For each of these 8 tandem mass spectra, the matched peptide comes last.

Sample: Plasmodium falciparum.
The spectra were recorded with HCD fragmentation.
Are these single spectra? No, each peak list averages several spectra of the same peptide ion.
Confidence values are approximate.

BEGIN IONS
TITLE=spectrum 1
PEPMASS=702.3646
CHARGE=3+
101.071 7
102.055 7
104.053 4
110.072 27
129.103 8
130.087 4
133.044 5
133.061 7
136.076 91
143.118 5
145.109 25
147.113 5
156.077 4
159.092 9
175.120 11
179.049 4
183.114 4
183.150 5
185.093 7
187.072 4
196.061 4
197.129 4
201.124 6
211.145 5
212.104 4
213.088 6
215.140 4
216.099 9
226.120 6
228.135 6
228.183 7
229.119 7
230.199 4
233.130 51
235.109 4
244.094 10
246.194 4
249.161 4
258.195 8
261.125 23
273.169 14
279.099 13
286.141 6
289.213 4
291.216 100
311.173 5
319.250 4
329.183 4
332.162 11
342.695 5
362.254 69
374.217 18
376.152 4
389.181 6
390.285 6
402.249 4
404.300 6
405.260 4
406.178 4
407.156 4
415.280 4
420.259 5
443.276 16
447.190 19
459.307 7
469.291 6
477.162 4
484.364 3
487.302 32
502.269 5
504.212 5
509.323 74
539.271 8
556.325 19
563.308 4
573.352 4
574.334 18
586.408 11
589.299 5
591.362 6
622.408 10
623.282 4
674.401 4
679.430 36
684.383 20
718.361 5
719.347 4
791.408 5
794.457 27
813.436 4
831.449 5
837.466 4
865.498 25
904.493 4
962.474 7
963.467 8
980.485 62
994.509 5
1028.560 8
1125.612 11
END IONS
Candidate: [iTRAQ4plex]-QTLSQYDPYADGLFAK[iTRAQ4plex] (confidence 99%)
PTMs: an iTRAQ 4-plex tag on the N-terminus and an iTRAQ 4-plex tag on K16
Fragment annotation: 291.216 [y1], 136.076 [immonium Y], 509.323 [y3], 362.254 [y2], 980.485 [b7], 233.130 [int. PY-CO], 679.430 [y5], 487.302 [b3], 794.457 [y6], 865.498 [y7], 145.109 [whole tag], 261.125 [int. PY], 684.383 [b5-H2O], 447.190 [int. DPYA], 556.325 [b4-H2O], 574.334 [b4], 374.217 [b2], 273.169 [b1], 279.099 [int. YD], 332.162 [int. PYA], 1125.612 [y9], 244.094 [int. ADG], 622.408 [y4], 216.099 [int. SQ], 963.467 [b7-NH3], 1028.560 [y8], 459.307 [a3], 962.474 [b7-H2O], 101.071 [immonium Q], 185.093 [int. DP-CO], 286.141 [int. DGL], 201.124 [int. LS], 213.088 [int. DP], 469.291 [b3-H2O], 504.212 [int. QYDP], 311.173 [int. LSQ-H2O], 235.109 [int. YA], 197.129 [int. TL-H2O], 407.156 [int. QYD], 329.183 [int. LSQ], 183.114 [int. LS-H2O], 563.308 [y9++], 376.152 [int. YDP], 215.140 [int. TL], 187.072 [int. AD]

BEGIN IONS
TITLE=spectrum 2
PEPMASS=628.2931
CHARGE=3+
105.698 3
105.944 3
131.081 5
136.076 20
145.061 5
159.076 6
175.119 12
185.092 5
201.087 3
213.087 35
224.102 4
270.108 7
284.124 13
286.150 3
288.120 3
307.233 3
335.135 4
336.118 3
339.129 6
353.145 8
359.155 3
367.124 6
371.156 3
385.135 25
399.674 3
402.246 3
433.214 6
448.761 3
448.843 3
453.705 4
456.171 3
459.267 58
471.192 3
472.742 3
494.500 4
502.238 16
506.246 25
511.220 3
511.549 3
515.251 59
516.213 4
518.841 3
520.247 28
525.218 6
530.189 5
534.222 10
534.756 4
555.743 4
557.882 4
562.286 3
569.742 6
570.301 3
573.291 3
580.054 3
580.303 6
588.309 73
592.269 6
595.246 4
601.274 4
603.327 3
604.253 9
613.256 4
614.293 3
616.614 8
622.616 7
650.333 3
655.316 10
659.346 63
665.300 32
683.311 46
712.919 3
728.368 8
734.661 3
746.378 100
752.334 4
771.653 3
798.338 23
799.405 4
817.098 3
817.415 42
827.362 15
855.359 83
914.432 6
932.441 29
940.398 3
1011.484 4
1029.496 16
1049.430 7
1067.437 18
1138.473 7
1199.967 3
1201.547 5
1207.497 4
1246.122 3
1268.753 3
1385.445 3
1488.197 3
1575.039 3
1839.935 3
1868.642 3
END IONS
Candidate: [iTRAQ4plex]-SNSSYNGPDASAEGVQR (confidence 99%)
PTMs: an iTRAQ 4-plex tag on the N-terminus
Fragment annotation: 746.378 [y7], 588.309 [y5], 659.346 [y6], 515.251 [y10++], 459.267 [y4], 683.311 [b5], 817.415 [y8], 213.087 [int. PD], 665.300 [b5-H2O], 932.441 [y9], 520.247 [b4], 506.246 [y10-H2O++], 136.076 [immonium Y], 1029.496 [y10], 502.238 [b4-H2O], 284.124 [int. PDA], 175.119 [y1], 655.316 [a5], 728.368 [y7-H2O], 622.616 [prec-NH3+++], 270.108 [int. GPD], 1049.430 [b9-NH3], 159.076 [int. AS], 433.214 [b3], 914.432 [y9-H2O], 592.269 [y12-NH3++], 185.092 [int. PD-CO], 131.081 [int. AS-CO], 534.756 [y11-H2O++], 1011.484 [y10-H2O], 1207.497 [b11-NH3], 335.135 [int. YNG], 799.405 [y8-H2O], 201.087 [int. AE], 286.150 [y2-NH3], 371.156 [int. PDAS], 402.246 [y3], 359.155 [int. ASAE], 288.120 [int. SAE], 570.301 [y5-H2O]

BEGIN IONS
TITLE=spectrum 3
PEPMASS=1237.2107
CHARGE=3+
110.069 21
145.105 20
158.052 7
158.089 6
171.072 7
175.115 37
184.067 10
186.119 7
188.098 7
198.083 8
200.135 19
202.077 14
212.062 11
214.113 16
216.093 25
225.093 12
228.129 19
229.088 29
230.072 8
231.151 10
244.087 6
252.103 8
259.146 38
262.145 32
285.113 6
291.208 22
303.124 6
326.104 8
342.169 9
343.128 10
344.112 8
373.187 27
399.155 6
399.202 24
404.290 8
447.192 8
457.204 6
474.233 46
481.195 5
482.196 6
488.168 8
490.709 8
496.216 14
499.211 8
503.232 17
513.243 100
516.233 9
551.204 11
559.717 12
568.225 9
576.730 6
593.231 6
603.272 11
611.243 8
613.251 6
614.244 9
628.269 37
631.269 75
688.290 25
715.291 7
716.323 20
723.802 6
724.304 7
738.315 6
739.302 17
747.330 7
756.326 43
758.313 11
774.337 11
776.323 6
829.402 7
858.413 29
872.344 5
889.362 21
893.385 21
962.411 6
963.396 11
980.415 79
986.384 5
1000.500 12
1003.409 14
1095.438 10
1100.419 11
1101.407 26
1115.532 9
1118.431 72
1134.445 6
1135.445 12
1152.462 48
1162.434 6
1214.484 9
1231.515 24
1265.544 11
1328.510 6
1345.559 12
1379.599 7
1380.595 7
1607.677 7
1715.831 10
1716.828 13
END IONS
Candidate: [iTRAQ4plex]-NNEEGSNNDINTSNVNIENNNIGDSHQDNHSR (confidence 99%)
PTMs: an iTRAQ 4-plex tag on the N-terminus
Fragment annotation: 513.243 [y4], 980.415 [y8], 631.269 [b4], 1118.431 [b9], 1152.462 [y10], 474.233 [a3], 756.326 [y6], 259.146 [b1], 628.269 [y5], 175.115 [y1], 262.145 [y2], 229.088 [int. NN], 373.187 [b2], 1101.407 [b9-NH3], 688.290 [b5], 216.093 [int. NT], 1231.515 [b10], 399.202 [y3], 893.385 [y7], 110.069 [immonium H], 889.362 [b7], 145.105 [whole tag], 200.135 [int. IN-CO], 228.129 [int. IN], 739.302 [y6-NH3], 214.113 [int. NV], 1003.409 [b8], 496.216 [y4-NH3], 202.077 [int. SN], 225.093 [int. SH], 1345.559 [b11], 1135.445 [y10-NH3], 603.272 [a4], 963.396 [y8-NH3], 1100.419 [b9-H2O], 1265.544 [y11], 231.151 [a1], 343.128 [int. NNN], 1095.438 [y9], 184.067 [int. SN-H2O], 1214.484 [b10-NH3], 342.169 [int. NNI], 614.244 [b4-NH3], 568.225 [y10-NH3++], 490.709 [y8++], 447.192 [y7++], 230.072 [int. ND], 611.243 [y5-NH3], 252.103 [int. NH], 344.112 [int. NND], 198.083 [int. NT-H2O], 1380.595 [y12 isotope], 747.330 [y13++], 186.119 [int. NV-CO], 1379.599 [y12], 1607.677 [y14], 188.098 [int. NT-CO], 738.315 [y6-H2O], 244.087 [int. NE], 303.124 [int. NTS], 1134.445 [y10-H2O], 613.251 [b4-H2O], 1328.510 [b11-NH3], 285.113 [int. NTS-H2O], 962.411 [y8-H2O], 158.089 [y1-NH3], 482.196 [y8-NH3++], 576.730 [y10++], 986.384 [b8-NH3], 872.344 [b7-NH3]

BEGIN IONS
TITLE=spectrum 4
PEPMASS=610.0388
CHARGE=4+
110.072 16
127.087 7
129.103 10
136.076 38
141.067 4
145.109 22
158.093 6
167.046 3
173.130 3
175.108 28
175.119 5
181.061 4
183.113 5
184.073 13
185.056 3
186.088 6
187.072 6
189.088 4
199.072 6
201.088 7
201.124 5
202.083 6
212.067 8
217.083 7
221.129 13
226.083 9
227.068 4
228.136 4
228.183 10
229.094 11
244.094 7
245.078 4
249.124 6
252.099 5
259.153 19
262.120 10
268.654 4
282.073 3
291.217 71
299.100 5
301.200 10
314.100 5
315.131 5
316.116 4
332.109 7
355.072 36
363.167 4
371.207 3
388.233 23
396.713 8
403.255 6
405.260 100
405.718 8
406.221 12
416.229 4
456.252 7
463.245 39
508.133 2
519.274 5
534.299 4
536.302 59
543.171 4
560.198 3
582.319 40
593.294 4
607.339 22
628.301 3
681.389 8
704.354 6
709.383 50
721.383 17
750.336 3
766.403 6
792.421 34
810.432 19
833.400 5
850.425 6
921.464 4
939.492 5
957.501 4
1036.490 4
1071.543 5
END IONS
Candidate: [iTRAQ4plex]-NFGFVTFNNSEDAENAMNK[iTRAQ4plex] (confidence 99%)
PTMs: an iTRAQ 4-plex tag on the N-terminus and an iTRAQ 4-plex tag on K19
Fragment annotation: 405.260 [y2], 291.217 [y1], 536.302 [y3], 709.383 [b5], 463.245 [b3], 792.421 [b6-H2O], 388.233 [y2-NH3], 607.339 [y4], 145.109 [whole tag], 259.153 [b1], 810.432 [b6], 721.383 [y5], 221.129 [int. TF-CO], 184.073 [int. NS-H2O], 406.221 [b2], 229.094 [int. NN], 262.120 [int. FN], 226.083 [int. EN-H2O], 681.389 [a5], 332.109 [int. SED], 217.083 [int. SE], 244.094 [int. EN], 201.088 [int. AE], 158.093 [int. NA-CO], 202.083 [int. NS], 850.425 [y6], 704.354 [y5-NH3], 187.072 [int. DA], 199.072 [int. SE-H2O], 186.088 [int. NA], 249.124 [int. TF], 183.113 [int. VT-H2O], 201.124 [int. VT], 1071.543 [b8], 314.100 [int. SED-H2O], 833.400 [y6-NH3], 519.274 [y3-NH3], 315.131 [int. AEN], 939.492 [b7-H2O], 921.464 [y7], 268.654 [y3++], 1036.490 [y8], 227.068 [int. ED-H2O], 189.088 [int. SE-CO], 245.078 [int. ED], 316.116 [int. EDA], 957.501 [b7], 363.167 [int. TFN], 173.130 [int. VT-CO]

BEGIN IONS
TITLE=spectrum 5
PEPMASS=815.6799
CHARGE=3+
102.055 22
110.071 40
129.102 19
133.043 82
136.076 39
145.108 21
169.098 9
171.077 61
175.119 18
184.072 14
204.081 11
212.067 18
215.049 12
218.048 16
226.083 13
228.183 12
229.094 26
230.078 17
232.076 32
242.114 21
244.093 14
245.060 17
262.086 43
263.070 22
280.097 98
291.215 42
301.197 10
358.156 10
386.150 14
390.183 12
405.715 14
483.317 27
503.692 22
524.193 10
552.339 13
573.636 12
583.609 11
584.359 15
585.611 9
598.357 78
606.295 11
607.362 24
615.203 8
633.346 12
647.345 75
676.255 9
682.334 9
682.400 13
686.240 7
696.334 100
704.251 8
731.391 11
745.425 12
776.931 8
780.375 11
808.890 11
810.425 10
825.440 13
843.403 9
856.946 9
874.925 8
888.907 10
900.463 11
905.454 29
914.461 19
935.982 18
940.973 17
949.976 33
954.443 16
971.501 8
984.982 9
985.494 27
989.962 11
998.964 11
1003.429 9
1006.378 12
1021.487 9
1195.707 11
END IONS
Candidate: [iTRAQ4plex]-RLS[Phospho]S[Phospho]EEIK[iTRAQ4plex]PAGC[Carbamidomethyl]C[Carbamidomethyl]SAAC[Carbamidomethyl]T (confidence 99%)
PTMs: an iTRAQ 4-plex tag on the N-terminus, phosphorylation on S3, phosphorylation on S4, an iTRAQ 4-plex tag on K8, carbamidomethylation on C12, carbamidomethylation on C13 and carbamidomethylation on C17
Fragment annotation: 696.334 [b8++], 280.097 [y2], 133.043 [immonium C(cam)], 647.345 [b8-H3PO4++], 262.086 [y2-H2O], 483.317 [b3-H3PO4], 102.055 [y1-H2O], 503.692 [b6++], 145.108 [whole tag], 386.150 [int. PAGC[Carbamidomethyl]], 1006.378 [b6], 390.183 [b5-H3PO4++], 780.375 [b10++], 731.391 [b10-H3PO4++], 808.890 [b11++], 998.964 [b15-H3PO4++], 888.907 [b12++], 1021.487 [b7-H3PO4], 1003.429 [b14-H2O++]

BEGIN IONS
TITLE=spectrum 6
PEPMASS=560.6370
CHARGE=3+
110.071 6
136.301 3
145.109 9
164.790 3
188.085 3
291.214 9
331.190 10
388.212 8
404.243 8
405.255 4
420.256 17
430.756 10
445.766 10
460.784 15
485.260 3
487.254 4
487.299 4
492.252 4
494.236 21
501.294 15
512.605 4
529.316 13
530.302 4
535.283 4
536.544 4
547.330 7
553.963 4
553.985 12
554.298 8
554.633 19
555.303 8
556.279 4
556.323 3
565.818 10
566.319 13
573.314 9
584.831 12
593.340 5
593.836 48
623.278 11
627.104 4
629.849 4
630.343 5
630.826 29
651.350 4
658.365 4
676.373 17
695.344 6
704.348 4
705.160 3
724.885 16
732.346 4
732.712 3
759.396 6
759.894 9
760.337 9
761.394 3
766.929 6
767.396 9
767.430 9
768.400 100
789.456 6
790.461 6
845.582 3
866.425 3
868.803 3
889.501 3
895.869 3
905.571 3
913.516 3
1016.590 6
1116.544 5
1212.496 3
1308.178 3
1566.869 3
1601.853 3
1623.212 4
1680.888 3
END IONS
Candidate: [iTRAQ4plex]-SFDEHLK[iTRAQ4plex]DEK[iTRAQ4plex] (confidence 99%)
PTMs: an iTRAQ 4-plex tag on the N-terminus, an iTRAQ 4-plex tag on K7 and an iTRAQ 4-plex tag on K10
Fragment annotation: 593.836 [y7++], 630.826 [b8++], 494.236 [b3], 554.633 [prec-H2O+++], 420.256 [y2], 724.885 [y9++], 460.784 [y5++], 529.316 [y6++], 584.831 [y7-H2O++], 623.278 [b4], 573.314 [b7++], 291.214 [y1], 145.109 [whole tag], 760.337 [b5], 404.243 [y4++], 790.461 [y4-NH3], 110.071 [immonium H], 695.344 [b9++], 535.283 [y3], 732.346 [a5], 651.350 [y8++]

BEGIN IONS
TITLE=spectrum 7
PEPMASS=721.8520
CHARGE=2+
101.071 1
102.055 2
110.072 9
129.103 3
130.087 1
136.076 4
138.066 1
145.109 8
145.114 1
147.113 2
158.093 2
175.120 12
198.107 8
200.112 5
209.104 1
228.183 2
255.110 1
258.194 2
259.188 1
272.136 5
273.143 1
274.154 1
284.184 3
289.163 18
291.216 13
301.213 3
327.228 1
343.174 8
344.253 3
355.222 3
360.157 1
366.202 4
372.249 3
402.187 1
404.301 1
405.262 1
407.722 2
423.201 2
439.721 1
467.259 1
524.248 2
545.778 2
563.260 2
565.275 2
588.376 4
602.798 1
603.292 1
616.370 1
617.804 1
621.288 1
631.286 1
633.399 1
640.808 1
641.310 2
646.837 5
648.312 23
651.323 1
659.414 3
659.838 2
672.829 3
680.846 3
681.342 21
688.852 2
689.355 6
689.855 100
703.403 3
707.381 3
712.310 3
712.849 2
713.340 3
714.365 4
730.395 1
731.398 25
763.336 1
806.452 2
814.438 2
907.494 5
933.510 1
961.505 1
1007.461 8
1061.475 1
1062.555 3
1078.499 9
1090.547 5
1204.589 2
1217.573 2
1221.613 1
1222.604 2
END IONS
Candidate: [iTRAQ4plex]-RAPFDM[Oxidation]FENR (confidence 99%)
PTMs: an iTRAQ 4-plex tag on the N-terminus and oxidation on M6
Fragment annotation: 689.855 [prec-CH4SO++], 731.398 [b5], 648.312 [y5-CH4SO], 289.163 [y2], 175.120 [y1], 1078.499 [y9-CH4SO], 1007.461 [y8-CH4SO], 145.109 [whole tag], 272.136 [y2-NH3], 1090.547 [b8-CH4SO], 714.365 [b5-NH3], 588.376 [a4], 366.202 [b5++], 344.253 [a2], 712.310 [y5], 703.403 [a5], 372.249 [b2], 713.340 [prec-NH3++], 301.213 [b1], 355.222 [b2-NH3], 814.438 [b6-CH4SO], 158.093 [y1-NH3], 565.275 [y4], 1204.589 [b9-CH4SO], 712.849 [prec-H2O++], 102.055 [immonium E], 763.336 [y6-CH4SO], 616.370 [b4], 961.505 [b7-CH4SO], 360.157 [int. PFD], 273.143 [y2-NH3 isotope], 439.721 [b6++]

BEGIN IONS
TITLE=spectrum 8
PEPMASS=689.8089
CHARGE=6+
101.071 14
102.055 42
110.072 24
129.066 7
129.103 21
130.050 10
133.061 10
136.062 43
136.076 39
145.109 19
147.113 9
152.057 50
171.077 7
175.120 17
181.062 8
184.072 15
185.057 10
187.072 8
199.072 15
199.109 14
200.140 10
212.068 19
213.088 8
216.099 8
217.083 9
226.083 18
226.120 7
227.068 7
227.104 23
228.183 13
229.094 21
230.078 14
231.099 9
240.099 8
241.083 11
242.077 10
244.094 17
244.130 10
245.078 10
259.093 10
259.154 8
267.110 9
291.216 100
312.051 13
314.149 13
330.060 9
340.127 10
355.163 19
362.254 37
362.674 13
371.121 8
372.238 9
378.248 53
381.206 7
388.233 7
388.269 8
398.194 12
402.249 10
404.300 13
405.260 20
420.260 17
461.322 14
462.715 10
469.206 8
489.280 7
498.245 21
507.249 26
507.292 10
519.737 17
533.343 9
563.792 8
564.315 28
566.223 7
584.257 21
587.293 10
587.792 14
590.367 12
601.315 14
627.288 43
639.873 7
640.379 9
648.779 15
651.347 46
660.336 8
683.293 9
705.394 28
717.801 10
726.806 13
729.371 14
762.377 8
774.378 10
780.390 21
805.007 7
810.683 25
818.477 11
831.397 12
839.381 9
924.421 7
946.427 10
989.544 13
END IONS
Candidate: [iTRAQ4plex]-SEHEPAENEESSLEEGHHEEIVPEQNNEESGESK[iTRAQ4plex] (confidence 90%)
PTMs: an iTRAQ 4-plex tag on the N-terminus and an iTRAQ 4-plex tag on K34
Fragment annotation: 291.216 [y1], 378.248 [y2], 651.347 [y5], 627.288 [b4], 102.055 [immonium E], 564.315 [y4], 110.072 [immonium H], 780.390 [y6], 584.257 [b9++], 498.245 [b3], 145.109 [whole tag], 355.163 [int. PEQ], 519.737 [b8++], 648.779 [b10++], 101.071 [immonium Q], 362.674 [b5++], 314.149 [b4++], 726.806 [b12-H2O++], 398.194 [b6++], 462.715 [b7++], 507.292 [y3], 683.293 [b11-H2O++], 762.377 [y6-H2O], 469.206 [int. PEQN], 489.280 [y3-H2O], 924.421 [b7]